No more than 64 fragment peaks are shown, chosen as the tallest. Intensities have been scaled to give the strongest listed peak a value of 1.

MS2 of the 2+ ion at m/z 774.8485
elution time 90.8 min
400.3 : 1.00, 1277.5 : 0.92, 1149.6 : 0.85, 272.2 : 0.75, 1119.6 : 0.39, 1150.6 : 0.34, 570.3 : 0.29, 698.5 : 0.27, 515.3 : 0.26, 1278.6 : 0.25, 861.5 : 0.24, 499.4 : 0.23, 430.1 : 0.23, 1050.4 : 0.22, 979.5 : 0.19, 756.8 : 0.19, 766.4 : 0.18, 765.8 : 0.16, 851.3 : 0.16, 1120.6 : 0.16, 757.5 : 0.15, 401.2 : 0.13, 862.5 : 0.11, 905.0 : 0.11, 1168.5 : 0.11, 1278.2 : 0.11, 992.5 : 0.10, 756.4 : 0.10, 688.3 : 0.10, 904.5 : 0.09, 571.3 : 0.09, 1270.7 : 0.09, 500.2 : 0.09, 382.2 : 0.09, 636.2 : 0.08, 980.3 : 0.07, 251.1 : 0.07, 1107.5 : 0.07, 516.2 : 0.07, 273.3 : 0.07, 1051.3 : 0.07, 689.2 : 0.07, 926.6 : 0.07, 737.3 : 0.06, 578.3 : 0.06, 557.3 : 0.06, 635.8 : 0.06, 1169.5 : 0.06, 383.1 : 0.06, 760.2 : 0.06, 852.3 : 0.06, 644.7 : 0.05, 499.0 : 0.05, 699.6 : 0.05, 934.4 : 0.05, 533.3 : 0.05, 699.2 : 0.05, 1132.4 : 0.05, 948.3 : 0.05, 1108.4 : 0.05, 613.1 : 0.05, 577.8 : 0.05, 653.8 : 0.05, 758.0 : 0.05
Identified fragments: 272.2 (y2), 400.3 (y3), 499.4 (y4), 570.3 (y5), 698.5 (y6), 861.5 (y7), 992.5 (y8), 1107.5 (y9), 1270.7 (y10), 635.8 (y10 2+), 557.3 (b4), 688.3 (b5), 851.3 (b6), 979.5 (b7), 1050.4 (b8), 1149.6 (b9), 1277.5 (b10), 382.2 (y3-H2O), 1132.4 (b9-NH3), 251.1 (a2), 765.8 (parent-H2O 2+), 401.2 (y3 M+1), 500.2 (y4 M+1), 571.3 (y5 M+1), 852.3 (b6 M+1), 862.5 (y7 M+1), 980.3 (b7 M+1), 1051.3 (b8 M+1), 1108.4 (y9 M+1), 1150.6 (b9 M+1)
Leading candidate: MFYDMYQAVQPR (0.99)
Precursor error: -4.9 ppm
Share of listed intensity explained: 66%
Bonds covered: 9 of 11
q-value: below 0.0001
Species: Prymnesium parvum

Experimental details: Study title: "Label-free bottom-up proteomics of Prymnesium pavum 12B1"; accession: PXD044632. The sample under study is from Prymnesium parvum. The sample: strain: 12B1; material: lyophilized cell pellet; extract: tryptic peptides (urea/SDS lysate). Peptides were generated by digestion with trypsin. The spectra come from Orbitrap Fusion, and fragmentation was by CID. The fragment scans are low resolution (about ±0.5 m/z).